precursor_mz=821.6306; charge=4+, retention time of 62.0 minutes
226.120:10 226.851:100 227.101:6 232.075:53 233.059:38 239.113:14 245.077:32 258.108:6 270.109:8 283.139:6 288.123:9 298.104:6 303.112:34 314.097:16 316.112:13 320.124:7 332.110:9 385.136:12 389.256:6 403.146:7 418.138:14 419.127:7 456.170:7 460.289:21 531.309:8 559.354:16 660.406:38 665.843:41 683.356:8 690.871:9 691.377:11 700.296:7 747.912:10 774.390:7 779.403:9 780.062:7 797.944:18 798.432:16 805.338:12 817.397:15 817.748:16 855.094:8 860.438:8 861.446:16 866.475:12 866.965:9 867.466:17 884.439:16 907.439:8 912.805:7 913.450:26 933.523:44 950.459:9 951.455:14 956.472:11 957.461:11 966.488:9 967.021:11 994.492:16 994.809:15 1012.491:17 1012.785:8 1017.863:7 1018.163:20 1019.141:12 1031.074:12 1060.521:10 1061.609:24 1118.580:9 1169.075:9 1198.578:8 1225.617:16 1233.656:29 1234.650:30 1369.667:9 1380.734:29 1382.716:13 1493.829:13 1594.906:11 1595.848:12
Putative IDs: unidentified

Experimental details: Derived from Equus caballus. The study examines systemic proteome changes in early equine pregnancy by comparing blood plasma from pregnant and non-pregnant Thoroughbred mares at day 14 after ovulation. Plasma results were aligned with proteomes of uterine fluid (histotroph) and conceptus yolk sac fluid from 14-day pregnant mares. Conditions of this sample: health: non-pregnant; time: day 14 post-ovulation. Proteolytic enzyme: trypsin. For these spectra the fragmentation method was HCD.